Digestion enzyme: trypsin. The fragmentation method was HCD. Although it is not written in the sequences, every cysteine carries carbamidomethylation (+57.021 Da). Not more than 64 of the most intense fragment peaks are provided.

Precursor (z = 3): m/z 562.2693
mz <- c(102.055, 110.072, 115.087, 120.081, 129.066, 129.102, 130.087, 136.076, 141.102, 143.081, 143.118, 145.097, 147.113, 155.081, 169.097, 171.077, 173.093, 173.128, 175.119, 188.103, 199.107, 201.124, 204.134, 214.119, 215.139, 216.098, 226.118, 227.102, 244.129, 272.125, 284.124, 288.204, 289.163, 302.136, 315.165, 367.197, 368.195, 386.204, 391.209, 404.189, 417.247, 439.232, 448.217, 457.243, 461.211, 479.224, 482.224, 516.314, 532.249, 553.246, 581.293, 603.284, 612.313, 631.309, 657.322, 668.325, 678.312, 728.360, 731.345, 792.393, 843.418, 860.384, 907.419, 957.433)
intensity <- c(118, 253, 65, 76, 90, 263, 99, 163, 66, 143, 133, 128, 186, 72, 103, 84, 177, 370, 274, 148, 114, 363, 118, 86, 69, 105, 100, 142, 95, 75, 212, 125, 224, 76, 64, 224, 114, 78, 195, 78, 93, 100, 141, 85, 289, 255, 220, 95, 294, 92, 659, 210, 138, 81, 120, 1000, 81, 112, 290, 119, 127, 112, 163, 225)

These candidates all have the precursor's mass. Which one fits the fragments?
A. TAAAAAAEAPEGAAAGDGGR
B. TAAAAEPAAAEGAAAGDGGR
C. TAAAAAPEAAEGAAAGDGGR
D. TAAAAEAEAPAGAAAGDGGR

A; TAAAAAAEAPEGAAAGDGGR.

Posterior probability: 99%
Labelled peaks: y1 (175.119), y3 (289.163), y4 (404.189), y5 (461.211), y6 (532.249), y7 (603.284), y9 (731.345), y10 (860.384), y11 (957.433), y11^2 (479.224), b2 (173.093), b3 (244.129), b4 (315.165), b5 (386.204), b6 (457.243), b8 (657.322), b9 (728.360), b2-18 (155.081), b3-18 (226.118), b5-18 (368.195), b6-18 (439.232), a2 (145.097), internal-AAA (214.119), internal-AAE (272.125), internal-PEG (284.124), imm(E) (102.055)